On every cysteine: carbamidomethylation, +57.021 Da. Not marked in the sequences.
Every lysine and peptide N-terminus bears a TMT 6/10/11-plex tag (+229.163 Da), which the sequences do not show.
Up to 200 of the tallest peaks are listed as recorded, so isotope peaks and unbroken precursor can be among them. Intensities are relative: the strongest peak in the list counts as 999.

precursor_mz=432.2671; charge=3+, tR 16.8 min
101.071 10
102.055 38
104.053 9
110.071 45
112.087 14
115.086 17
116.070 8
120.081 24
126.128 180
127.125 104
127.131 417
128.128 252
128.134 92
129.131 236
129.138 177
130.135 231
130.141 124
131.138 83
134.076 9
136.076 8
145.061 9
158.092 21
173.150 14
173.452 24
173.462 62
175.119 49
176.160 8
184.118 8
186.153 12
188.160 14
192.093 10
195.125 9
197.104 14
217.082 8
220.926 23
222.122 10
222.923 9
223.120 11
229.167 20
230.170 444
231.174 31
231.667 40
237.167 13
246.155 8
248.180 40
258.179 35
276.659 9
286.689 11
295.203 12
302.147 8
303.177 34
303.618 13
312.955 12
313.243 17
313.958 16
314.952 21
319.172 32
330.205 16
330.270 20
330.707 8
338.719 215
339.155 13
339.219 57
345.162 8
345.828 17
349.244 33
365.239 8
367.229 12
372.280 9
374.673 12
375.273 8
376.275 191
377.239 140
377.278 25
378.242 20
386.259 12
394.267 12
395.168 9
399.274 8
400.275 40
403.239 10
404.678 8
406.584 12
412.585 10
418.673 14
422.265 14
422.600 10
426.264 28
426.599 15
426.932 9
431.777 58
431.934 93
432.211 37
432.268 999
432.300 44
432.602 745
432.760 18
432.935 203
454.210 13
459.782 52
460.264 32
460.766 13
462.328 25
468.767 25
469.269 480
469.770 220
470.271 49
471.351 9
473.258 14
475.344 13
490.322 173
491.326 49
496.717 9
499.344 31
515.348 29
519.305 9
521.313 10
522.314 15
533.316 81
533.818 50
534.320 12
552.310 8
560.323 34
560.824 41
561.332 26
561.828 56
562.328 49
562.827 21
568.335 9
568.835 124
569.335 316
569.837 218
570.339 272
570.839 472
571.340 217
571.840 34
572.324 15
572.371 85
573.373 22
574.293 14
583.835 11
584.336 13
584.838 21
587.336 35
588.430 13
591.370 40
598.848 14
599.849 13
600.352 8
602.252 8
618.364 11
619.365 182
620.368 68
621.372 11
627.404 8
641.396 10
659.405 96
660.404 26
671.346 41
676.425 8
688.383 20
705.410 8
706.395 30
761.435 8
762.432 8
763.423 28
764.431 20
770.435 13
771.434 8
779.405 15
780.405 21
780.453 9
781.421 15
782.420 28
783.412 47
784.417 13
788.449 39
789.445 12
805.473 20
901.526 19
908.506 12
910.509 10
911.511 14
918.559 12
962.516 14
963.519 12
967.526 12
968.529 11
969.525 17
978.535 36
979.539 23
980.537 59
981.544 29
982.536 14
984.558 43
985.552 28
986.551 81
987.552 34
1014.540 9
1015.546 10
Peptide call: FIESGRK - very high, 99%
Modified residues: only the fixed ones
Precursor error: -1.2 ppm
Share of listed intensity explained: 56%
Bonds covered: 6 of 6
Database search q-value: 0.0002
Observed mass: 1293.779 Da
Marked peaks:
mz,ion
376.275,y(1)
295.203,y(3)++
676.425,y(4)
338.719,y(4)++
805.473,y(5)
403.239,y(5)++
918.559,y(6)
459.782,y(6)++
377.239,b(1)
490.322,b(2)
619.365,b(3)
706.395,b(4)
763.423,b(5)
460.264,b(6)++
515.348,y(2)-NH3
258.179,y(2)-NH3++
572.371,y(3)-NH3
286.689,y(3)-NH3++
659.405,y(4)-NH3
330.205,y(4)-NH3++
788.449,y(5)-NH3
688.383,b(4)-H2O
349.244,a(1)
462.328,a(2)
591.370,a(3)
426.264,precursor-H2O+++
432.268,precursor+++
102.055,Imm-E
112.087,Imm-R-NH3
120.081,Imm-F
230.170,tag ion
126.128,tag reporter
127.125,tag reporter
127.131,tag reporter
128.128,tag reporter
128.134,tag reporter
129.131,tag reporter
129.138,tag reporter
130.135,tag reporter
130.141,tag reporter
131.138,tag reporter
231.174,tag ion iso1
330.707,y(4)-NH3++ iso1
339.219,y(4)++ iso1
377.278,y(1) iso1
378.242,b(1) iso1
426.599,precursor-H2O+++ iso1
426.932,precursor-H2O+++ iso2
432.602,precursor+++ iso1
432.935,precursor+++ iso2
460.766,b(6)++ iso1
491.326,b(2) iso1
573.373,y(3)-NH3 iso1
620.368,b(3) iso1
621.372,b(3) iso2
660.404,y(4)-NH3 iso1
764.431,b(5) iso1
789.445,y(5)-NH3 iso1
Probably mixed in: GLVQPGVDQR, 3+, precursor 433.25. Ions: y(1) 175.119, y(2) 303.177, b(2) 400.275, b(3) 499.344, y(5) 574.293, b(4) 627.404, y(6) 671.346

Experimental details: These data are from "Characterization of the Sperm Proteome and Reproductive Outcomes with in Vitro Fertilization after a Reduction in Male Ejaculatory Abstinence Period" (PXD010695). Sample organism: Homo sapiens. Experimental condition: material: sperm from semen; clinical group: normal. Protein cleavage by trypsin. Measured on Orbitrap Fusion (HCD).